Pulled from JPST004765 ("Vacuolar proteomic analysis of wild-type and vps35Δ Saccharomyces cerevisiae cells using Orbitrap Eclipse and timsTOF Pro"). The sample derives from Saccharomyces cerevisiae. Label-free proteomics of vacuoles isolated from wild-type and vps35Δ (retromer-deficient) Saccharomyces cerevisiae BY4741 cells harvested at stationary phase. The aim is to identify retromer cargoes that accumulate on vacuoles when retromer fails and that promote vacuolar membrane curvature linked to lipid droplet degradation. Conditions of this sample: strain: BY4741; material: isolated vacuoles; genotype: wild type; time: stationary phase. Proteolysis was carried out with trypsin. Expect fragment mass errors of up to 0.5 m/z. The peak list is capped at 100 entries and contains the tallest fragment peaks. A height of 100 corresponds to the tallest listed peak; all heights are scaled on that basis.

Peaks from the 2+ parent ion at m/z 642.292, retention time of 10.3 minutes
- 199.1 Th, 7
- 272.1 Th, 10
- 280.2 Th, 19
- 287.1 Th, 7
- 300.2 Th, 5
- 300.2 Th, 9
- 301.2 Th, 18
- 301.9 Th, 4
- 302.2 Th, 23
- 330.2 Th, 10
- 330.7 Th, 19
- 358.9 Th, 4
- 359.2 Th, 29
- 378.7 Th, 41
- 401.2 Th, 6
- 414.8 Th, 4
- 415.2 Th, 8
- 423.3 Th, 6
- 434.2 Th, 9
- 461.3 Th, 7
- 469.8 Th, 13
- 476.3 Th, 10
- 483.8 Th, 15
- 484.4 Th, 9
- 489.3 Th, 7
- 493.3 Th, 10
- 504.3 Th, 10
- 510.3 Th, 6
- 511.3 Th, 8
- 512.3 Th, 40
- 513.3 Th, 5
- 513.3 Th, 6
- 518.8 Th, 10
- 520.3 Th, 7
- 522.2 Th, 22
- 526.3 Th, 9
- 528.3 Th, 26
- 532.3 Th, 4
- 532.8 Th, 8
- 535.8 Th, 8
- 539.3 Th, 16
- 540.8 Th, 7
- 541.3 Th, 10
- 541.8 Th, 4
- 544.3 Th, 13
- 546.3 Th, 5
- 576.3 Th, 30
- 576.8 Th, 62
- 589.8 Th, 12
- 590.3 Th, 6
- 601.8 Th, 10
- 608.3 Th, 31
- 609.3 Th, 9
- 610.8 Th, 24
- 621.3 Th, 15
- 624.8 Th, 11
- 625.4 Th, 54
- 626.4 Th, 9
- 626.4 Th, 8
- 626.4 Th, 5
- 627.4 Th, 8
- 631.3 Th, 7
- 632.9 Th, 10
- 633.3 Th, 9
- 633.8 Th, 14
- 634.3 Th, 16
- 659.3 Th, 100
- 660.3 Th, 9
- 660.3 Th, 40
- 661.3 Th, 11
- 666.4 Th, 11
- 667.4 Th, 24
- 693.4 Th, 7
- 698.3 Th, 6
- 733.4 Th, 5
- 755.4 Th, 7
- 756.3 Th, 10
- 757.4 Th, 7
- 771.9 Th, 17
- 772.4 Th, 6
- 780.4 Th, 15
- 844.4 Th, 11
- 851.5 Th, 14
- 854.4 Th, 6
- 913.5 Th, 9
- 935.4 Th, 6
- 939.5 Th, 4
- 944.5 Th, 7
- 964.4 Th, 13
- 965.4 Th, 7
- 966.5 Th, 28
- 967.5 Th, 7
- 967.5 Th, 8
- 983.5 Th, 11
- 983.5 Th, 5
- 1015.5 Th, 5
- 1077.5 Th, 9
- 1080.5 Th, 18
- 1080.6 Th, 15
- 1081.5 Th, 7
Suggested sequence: HYPNM[Oxidation]PPINAN - 0.99
Intensity explained: 37%
Cleavages seen: 7 of 10
Protein's organism: Saccharomyces cerevisiae
Residues the ladder does not order: H1-Y2, P3-N4, P7-I8
Peak assignments: 300.2 is y3-H2O; 301.2 is b2; 378.7 is b6^2; 510.3 is y5-H2O; 511.3 is y5-NH3; 512.3 is b4; 513.3 is b4 13C; 528.3 is y5; 576.3 is b10^2; 608.3 is y6-NH3; 609.3 is y6-NH3 13C; 625.4 is y6; 626.4 is y6 13C; 631.3 is a5; 633.3 is prec-H2O^2; 659.3 is b5; 660.3 is b5 13C; 755.4 is y7-NH3; 756.3 is b6; 772.4 is y7; 966.5 is b8; 967.5 is b8 13C; 983.5 is y9; 1080.5 is b9